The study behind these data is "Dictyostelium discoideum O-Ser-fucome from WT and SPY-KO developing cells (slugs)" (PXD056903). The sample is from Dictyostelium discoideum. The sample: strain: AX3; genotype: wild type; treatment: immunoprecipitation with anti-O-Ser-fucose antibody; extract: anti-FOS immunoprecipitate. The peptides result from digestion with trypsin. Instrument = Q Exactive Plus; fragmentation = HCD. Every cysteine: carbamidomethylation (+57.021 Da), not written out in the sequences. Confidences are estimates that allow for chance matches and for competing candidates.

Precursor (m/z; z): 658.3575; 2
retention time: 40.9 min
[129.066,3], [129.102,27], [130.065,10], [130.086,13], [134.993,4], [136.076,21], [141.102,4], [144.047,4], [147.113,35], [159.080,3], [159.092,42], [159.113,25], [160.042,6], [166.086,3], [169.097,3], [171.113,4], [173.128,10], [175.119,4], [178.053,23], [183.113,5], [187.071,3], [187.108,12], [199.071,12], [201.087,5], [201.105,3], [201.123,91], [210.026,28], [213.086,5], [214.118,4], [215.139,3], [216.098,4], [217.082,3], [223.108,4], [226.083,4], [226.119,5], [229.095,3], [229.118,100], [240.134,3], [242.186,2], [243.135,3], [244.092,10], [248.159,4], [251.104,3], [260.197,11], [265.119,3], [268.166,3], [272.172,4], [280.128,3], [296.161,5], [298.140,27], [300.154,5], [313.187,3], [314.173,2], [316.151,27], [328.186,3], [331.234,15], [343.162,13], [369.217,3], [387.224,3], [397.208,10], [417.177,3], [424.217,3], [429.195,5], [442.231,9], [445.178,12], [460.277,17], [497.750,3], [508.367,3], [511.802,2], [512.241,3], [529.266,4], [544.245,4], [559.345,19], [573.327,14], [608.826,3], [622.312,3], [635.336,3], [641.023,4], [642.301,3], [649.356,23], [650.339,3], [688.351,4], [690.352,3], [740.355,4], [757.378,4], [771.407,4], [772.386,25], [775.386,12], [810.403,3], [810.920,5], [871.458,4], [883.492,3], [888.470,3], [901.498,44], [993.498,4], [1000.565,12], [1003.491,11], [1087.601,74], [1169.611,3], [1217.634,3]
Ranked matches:
  VESVENVVEALK (0.99)
Modified residues: none | Bond coverage: 9 of 11 | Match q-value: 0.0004 | Measured neutral mass: 1314.700 Da
Fragment matches:
y1-H2O: 129.102
y1-NH3: 130.086
y1: 147.113
int. SV-CO: 159.113
int. SV-H2O: 169.097
int. SV: 187.108
int. ES-H2O: 199.071
int. EA: 201.087
a2: 201.123
int. NV: 214.118
int. EN-CO: 216.098
int. ES: 217.082
int. EN-H2O: 226.083
b2: 229.118
y2-H2O: 242.186
int. EN: 244.092
y2: 260.197
int. EAL-H2O: 296.161
b3-H2O: 298.140
int. VEA: 300.154
int. NVV: 313.187
int. EAL: 314.173
b3: 316.151
int. VVE: 328.186
y3: 331.234
int. VEN: 343.162
b4-H2O: 397.208
int. VENV: 442.231
y4: 460.277
y5: 559.345
y11++: 608.826
prec-H2O++: 649.356
b7: 757.378
y8-H2O: 883.492
y8: 901.498
y9: 1000.565
y10: 1087.601
b11: 1169.611